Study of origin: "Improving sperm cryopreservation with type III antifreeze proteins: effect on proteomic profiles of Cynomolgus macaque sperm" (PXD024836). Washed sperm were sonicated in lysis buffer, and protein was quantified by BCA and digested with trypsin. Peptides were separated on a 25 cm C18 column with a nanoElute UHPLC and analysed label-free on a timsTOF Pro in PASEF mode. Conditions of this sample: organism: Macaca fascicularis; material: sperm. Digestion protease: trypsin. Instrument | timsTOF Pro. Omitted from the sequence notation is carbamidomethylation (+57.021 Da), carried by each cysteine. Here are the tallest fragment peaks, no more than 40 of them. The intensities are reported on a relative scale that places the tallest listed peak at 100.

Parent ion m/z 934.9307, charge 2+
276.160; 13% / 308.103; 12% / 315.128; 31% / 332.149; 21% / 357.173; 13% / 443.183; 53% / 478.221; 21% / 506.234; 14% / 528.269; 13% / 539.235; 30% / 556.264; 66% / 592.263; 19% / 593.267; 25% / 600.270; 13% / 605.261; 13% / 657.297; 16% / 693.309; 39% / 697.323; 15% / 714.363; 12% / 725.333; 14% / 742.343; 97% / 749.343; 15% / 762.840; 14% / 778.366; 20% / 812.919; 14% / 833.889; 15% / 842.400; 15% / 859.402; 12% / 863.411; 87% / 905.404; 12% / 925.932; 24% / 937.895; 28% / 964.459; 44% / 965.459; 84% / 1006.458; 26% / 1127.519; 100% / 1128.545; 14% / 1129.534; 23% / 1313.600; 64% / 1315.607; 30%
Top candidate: DAAGQLWYTGLTNSDTR
Estimated confidence: confident, 99%
Modifications: none; Molecular formula: C80H121N23O29; Calculated mass: 1867.8701 Da; Bond coverage: 10 of 16; Neutral mass: 1867.847 Da
Peak labels:
276.160; 13% y2 / 308.103; 12% ? / 315.128; 31% b4 / 332.149; 21% ? / 357.173; 13% ? / 443.183; 53% b5 / 478.221; 21% y4 / 506.234; 14% ? / 528.269; 13% a6 / 539.235; 30% b6-NH3 / 556.264; 66% b6 / 592.263; 19% y5 / 593.267; 25% ? / 600.270; 13% ? / 605.261; 13% ? / 657.297; 16% y11++ / 693.309; 39% y6 / 697.323; 15% ? / 714.363; 12% ? / 725.333; 14% ? / 742.343; 97% b7 / 749.343; 15% ? / 762.840; 14% ? / 778.366; 20% ? / 812.919; 14% ? / 833.889; 15% ? / 842.400; 15% ? / 859.402; 12% ? / 863.411; 87% y8 / 905.404; 12% b8 / 925.932; 24% prec-H2O++ / 937.895; 28% ? / 964.459; 44% y9 / 965.459; 84% ? / 1006.458; 26% b9 / 1127.519; 100% y10 / 1128.545; 14% ? / 1129.534; 23% ? / 1313.600; 64% y11 / 1315.607; 30% ?